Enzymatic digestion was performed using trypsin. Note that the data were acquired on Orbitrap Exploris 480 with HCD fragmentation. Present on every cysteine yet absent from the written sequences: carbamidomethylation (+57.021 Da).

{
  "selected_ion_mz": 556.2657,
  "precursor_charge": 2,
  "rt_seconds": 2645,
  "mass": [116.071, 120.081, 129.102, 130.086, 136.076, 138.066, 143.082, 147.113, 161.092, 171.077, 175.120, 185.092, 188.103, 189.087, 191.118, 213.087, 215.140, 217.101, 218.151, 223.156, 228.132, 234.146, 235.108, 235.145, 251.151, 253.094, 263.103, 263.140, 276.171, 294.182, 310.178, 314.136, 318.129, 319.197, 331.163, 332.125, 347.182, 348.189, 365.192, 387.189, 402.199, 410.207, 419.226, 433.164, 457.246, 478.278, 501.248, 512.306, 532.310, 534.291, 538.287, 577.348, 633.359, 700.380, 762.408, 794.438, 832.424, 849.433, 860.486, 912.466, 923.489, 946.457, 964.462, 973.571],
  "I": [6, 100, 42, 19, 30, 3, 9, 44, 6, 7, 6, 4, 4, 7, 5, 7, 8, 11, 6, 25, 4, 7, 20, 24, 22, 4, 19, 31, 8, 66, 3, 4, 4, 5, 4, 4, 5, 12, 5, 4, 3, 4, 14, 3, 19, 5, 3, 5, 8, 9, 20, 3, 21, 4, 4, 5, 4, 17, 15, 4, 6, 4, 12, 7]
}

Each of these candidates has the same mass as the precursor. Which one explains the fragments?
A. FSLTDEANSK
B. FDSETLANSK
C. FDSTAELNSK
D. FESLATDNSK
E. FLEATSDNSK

B fits best.

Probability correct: 99%
Ion assignments:
ion	m/z
Imm-F	120.081
y1-H2O	129.102
y1-NH3	130.086
y1	147.113
y2	234.146
a2	235.108
b2	263.103
int(SET)	318.129
y3-NH3	331.163
b3-H2O	332.125
y3	348.189
y4-NH3	402.199
y4	419.226
y5	532.310
y6	633.359
y7	762.408
y8	849.433
y9-H2O	946.457
y9	964.462